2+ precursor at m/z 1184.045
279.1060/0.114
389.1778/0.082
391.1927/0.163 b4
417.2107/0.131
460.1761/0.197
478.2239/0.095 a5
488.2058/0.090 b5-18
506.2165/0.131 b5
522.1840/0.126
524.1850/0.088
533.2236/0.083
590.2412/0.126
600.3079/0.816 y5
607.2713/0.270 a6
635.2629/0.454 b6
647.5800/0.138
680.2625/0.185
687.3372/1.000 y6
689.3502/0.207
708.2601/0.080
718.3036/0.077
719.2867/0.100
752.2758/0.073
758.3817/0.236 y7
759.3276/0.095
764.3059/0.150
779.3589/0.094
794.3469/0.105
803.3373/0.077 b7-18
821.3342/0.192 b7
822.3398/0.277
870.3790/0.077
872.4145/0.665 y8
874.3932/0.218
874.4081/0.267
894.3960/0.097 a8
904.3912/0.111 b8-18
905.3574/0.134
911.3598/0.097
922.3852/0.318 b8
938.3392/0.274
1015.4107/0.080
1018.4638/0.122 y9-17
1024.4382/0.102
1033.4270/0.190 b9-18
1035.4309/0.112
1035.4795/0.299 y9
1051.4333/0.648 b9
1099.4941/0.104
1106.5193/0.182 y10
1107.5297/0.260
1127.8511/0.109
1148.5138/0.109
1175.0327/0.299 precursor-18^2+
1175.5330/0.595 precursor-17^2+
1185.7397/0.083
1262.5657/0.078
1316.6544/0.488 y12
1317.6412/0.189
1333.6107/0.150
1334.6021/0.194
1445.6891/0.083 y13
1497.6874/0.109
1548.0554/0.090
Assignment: IGYGDEWTEPIAYNASPNDVR (high, 99%)
Mods: none | Elemental formula: C105H151N27O36 | Monoisotopic mass: 2366.0815 Da | Cleavages seen: 12 of 20 | Taxon: Mycobacterium phage

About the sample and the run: Taxon: Mycobacterium phage Bxb1. Highly purified mycobacteriophage Bxb1 particles were digested to identify the proteins associated with the phage particle. A single run of purified phage particles was analysed. Experimental condition: material: purified phage particles; extract: SDS lysate, S-trap tryptic digest. Enzyme used for proteolysis: trypsin. The experiment used timsTOF Pro 2 as its mass spectrometer.